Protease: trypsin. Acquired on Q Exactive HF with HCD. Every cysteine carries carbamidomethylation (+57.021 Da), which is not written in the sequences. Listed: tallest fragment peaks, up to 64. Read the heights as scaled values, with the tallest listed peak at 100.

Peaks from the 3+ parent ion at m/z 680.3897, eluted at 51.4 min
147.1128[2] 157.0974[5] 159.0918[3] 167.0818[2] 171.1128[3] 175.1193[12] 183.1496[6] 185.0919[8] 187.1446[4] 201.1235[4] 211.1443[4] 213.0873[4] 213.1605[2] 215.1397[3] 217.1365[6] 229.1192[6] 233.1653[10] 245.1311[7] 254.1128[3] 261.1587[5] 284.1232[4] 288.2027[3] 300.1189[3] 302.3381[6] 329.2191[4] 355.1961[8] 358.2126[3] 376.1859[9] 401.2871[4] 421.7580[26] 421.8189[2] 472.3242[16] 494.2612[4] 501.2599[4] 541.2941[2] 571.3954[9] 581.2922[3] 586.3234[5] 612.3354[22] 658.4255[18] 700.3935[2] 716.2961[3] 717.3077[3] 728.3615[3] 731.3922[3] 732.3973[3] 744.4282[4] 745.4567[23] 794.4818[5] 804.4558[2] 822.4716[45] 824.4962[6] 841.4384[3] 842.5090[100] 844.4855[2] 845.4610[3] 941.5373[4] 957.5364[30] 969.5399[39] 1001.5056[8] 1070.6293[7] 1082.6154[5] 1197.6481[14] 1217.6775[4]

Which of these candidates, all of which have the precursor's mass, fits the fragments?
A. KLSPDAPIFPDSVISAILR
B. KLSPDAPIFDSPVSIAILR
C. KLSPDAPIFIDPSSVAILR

Pick C, KLSPDAPIFIDPSSVAILR. The counts of b and y ions that match are 12 for A, 12 for B and 20 for C.

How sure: 0.99
Fragment annotation:
ion	m/z
y1	175.1193
y2	288.2027
y3	401.2871
y4	472.3242
y5	571.3954
y6	658.4255
y7	745.4567
y8	842.5090
y8 2+	421.7580
y9	957.5364
y10	1070.6293
y11	1217.6775
b3	329.2191
b5	541.2941
b6	612.3354
b7 2+	355.1961
b8	822.4716
b9	969.5399
b10	1082.6154
b11	1197.6481
y8-H2O	824.4962
b8-H2O	804.4558
a8	794.4818
int SP-CO	157.0974
int SP-H2O	167.0818
int VA	171.1128
int PI-CO	183.1496
int SP	185.0919
int LS	201.1235
int PI	211.1443
int PD	213.0873
int ID	229.1192
int IF-CO	233.1653
int IF	261.1587
int PDA	284.1232
int SPD	300.1189
int PIF	358.2126
int FID	376.1859
int PDAPI	494.2612
int PIFID	586.3234